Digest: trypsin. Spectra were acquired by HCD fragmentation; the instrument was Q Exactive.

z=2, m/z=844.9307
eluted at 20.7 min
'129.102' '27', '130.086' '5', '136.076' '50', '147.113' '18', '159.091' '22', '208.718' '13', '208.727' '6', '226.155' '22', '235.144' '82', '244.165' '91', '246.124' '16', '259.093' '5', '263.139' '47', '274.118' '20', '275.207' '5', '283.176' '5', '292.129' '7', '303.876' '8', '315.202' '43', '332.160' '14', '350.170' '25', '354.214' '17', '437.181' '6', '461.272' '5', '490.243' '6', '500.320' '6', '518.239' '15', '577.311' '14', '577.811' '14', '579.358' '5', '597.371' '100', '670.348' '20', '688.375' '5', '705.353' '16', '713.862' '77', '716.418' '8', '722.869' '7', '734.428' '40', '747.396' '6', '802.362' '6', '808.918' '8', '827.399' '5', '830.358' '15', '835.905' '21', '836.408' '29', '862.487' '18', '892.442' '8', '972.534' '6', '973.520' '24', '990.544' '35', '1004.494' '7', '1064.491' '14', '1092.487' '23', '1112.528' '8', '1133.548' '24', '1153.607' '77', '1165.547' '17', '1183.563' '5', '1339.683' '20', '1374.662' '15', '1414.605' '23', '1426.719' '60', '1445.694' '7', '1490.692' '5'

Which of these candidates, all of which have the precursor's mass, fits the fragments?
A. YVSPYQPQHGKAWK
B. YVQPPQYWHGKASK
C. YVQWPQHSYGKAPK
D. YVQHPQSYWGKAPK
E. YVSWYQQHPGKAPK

Candidate E, YVSWYQQHPGKAPK.

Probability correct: 99%
Matched peaks: y1-H2O (129.102); y1-NH3 (130.086); Y immonium (136.076); y1 (147.113); W immonium (159.091); y2-H2O (226.155); a2 (235.144); y2 (244.165); int SW-CO (246.124); b2 (263.139); int SW (274.118); int PGK (283.176); int YQ (292.129); y3 (315.202); b3-H2O (332.160); b3 (350.170); int PGKA (354.214); int SWY (437.181); y5 (500.320); b4-H2O (518.239); y10^2+ (577.311); y10^2+ isotope (577.811); y6 (597.371); y11^2+ (670.348); y12-NH3^2+ (705.353); y12^2+ (713.862); y7 (734.428); parent-NH3^2+ (836.408); y8 (862.487); y9-NH3 (973.520); y9 (990.544); a8 (1064.491); b8 (1092.487); y10 (1153.607); y11 (1339.683); b11 (1374.662); y12 (1426.719); b12 (1445.694)